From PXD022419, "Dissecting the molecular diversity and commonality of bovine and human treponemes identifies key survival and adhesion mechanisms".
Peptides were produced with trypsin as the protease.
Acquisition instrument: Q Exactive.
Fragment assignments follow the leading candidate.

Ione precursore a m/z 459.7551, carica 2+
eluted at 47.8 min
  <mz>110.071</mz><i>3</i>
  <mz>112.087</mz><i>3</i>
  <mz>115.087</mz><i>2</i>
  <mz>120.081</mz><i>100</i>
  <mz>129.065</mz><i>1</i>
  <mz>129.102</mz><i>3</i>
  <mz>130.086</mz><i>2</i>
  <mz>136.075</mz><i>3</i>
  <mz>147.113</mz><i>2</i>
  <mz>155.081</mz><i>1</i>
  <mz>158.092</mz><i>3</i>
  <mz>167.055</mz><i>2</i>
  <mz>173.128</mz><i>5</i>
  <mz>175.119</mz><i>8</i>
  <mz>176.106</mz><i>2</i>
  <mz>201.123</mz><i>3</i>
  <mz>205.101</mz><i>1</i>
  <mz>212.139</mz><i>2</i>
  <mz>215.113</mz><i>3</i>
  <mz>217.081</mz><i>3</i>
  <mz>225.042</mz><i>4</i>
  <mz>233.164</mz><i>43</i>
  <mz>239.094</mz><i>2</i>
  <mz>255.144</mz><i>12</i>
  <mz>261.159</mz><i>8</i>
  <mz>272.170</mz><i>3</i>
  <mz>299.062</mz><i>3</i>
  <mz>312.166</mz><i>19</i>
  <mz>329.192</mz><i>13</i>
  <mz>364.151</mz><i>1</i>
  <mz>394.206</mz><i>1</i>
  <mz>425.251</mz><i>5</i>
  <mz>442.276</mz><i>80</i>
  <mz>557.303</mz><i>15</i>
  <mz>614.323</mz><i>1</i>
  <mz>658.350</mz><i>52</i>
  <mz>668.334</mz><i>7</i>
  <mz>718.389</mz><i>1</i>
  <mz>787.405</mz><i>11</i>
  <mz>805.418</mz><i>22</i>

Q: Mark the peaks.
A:
- 175.12: y1 +R
- 272.17: y2 +P
- 329.19: y3 +G
- 442.28: y4 +I
- 557.30: y5 +D
- 658.35: y6 +T
- 805.42: y7 +F
- 261.16: b2 +LF
- 158.09: y1-17
- 255.14: y2-17
- 312.17: y3-17
- 425.25: y4-17
- 787.41: y7-18
- 394.21: y7-18^2+
- 233.16: a2
- 155.08: int. GP
- 217.08: int. TD
- 364.15: int. FTD
- 112.09: imm. R-17
- 120.08: imm. F

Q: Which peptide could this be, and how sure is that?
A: LFTDIGPR, firm, 99%

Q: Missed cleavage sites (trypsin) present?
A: It has none.

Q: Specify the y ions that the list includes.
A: y1, y2, y3, y4, y5, y6 and y7.

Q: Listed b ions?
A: b2.

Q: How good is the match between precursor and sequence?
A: The error is -1.5 ppm, given a calculated m/z of 459.7558.